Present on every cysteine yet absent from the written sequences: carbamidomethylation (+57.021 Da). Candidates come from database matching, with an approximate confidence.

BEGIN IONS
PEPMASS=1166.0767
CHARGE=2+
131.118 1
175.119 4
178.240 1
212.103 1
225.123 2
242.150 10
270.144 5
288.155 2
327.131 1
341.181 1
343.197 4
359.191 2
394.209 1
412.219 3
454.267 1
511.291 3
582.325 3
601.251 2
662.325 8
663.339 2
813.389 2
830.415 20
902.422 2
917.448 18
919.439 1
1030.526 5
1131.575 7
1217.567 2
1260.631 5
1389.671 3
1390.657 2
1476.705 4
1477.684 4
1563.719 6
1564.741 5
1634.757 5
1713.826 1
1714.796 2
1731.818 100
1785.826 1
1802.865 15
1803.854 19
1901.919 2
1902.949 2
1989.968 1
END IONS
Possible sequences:
1. LQTSVAPASSEETLSPAPQFDR [99%]
Elemental formula: C100H159N27O37
Precursor mass error: -0.1 ppm
Share of listed intensity explained: 90%
Bonds covered: 16 of 21
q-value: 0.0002
Neutral mass: 2330.139 Da
Residues the ladder does not order: L1-Q2, P16-A17, P18-D21
Peaks accounted for: {"y1": 175.119, "y5": 662.325, "y7": 830.415, "y8": 917.448, "y9": 1030.526, "y10": 1131.575, "y11": 1260.631, "y12": 1389.671, "y13": 1476.705, "y14": 1563.719, "y15": 1634.757, "y16": 1731.818, "y17": 1802.865, "y18": 1901.919, "b2": 242.150, "b3": 343.197, "y7-NH3": 813.389, "y16-H2O": 1713.826, "y16-NH3": 1714.796, "y17-NH3": 1785.826, "b2-NH3": 225.123, "b4-H2O": 412.219, "b5-H2O": 511.291, "b6-H2O": 582.325, "int(TSV-H2O)": 270.144, "int(TSV)": 288.155, "int(TSVA)": 359.191, "int(PAPQ)": 394.209, "int(PASSEE)": 601.251, "y17 isotope": 1803.854}

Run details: The study covers Spodoptera frugiperda and Trichoplusia ni. Conditions of this sample: strain: High Five; material: cells; extract: tryptic peptides, high pH reversed-phase prefractionated; method: MaxQuant Andromeda peak list, HCD FTMS. The proteins underwent trypsin digestion. Processing: isotope clusters collapsed and converted to charge 1; other peaks left as measured.